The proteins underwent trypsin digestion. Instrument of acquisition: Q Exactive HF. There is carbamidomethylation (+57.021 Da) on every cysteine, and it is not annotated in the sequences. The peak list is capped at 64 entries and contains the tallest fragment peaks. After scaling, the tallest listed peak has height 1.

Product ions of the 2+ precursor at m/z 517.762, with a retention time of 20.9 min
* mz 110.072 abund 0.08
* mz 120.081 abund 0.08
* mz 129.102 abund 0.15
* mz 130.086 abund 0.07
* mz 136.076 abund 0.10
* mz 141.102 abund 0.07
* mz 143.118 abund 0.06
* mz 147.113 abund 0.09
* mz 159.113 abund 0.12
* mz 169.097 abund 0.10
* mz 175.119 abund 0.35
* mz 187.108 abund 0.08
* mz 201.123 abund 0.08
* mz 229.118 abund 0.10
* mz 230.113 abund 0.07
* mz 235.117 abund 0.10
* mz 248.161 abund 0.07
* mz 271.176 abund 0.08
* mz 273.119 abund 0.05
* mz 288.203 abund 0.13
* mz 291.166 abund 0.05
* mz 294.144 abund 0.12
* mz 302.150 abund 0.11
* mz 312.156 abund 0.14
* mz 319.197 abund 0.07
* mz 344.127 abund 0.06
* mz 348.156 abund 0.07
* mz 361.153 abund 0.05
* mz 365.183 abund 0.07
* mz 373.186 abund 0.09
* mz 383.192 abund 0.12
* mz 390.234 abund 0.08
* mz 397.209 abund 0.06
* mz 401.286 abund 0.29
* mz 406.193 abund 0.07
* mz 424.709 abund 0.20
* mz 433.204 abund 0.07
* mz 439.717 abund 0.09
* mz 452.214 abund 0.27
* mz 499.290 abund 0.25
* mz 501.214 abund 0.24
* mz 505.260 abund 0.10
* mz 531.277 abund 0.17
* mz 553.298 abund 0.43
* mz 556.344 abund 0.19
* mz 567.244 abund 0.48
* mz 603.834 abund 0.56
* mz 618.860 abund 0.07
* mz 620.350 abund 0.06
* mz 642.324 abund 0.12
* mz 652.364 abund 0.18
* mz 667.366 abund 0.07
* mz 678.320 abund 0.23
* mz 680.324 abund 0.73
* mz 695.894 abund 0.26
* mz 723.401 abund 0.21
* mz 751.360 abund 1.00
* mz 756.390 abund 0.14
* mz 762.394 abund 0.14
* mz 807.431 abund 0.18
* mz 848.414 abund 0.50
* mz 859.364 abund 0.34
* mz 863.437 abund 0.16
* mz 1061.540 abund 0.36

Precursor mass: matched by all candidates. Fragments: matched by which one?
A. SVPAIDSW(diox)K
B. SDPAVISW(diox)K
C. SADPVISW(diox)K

Answer: A, SVPAIDSW(diox)K.

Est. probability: 90%
Interpreted peaks:
y1 147.113
y2 365.183
y3 452.214
y4 567.244
y5 680.324
y6 751.360
y7 848.414
y7 2+ 424.709
b2 187.108
y1-H2O 129.102
y1-NH3 130.086
y2-NH3 348.156
b2-H2O 169.097
a2 159.113
int(PAID) 397.209